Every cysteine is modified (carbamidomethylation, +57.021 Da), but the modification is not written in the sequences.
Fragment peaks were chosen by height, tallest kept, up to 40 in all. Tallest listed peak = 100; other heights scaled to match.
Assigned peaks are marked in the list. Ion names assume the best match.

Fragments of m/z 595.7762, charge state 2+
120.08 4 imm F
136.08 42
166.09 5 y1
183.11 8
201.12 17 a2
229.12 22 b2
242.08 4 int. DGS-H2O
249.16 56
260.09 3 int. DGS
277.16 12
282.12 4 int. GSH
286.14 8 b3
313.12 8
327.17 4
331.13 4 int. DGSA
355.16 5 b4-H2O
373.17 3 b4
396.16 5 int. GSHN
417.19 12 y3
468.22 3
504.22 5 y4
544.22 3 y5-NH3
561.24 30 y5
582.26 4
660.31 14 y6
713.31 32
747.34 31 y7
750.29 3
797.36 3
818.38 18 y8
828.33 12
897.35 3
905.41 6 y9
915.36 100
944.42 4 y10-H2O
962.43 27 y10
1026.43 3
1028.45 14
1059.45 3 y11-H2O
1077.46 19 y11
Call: LDGSASVGSHNF
Assignment confidence: very strong
Chemical formula: C50H75N15O19; Share of listed intensity explained: 45%; Cleavages seen: 10 of 11; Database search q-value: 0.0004; From protein: Collagen alpha-1(VI) chain (COL6A1, P12109); Position in protein: 834-845; Species: Homo sapiens; Neutral mass: 1189.538 Da; Order taken from the database: H10-N11

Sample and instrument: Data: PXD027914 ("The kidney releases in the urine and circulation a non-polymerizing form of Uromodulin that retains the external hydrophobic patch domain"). The sample was sourced from Homo sapiens. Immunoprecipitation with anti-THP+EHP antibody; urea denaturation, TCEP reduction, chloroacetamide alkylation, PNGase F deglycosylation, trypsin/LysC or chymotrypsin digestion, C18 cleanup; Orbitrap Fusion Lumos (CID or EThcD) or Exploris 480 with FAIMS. Sample conditions: method: Orbitrap Fusion Lumos, chymotrypsin digest, EThcD. Digestion enzyme: chymotrypsin. The fragmentation method was HCD.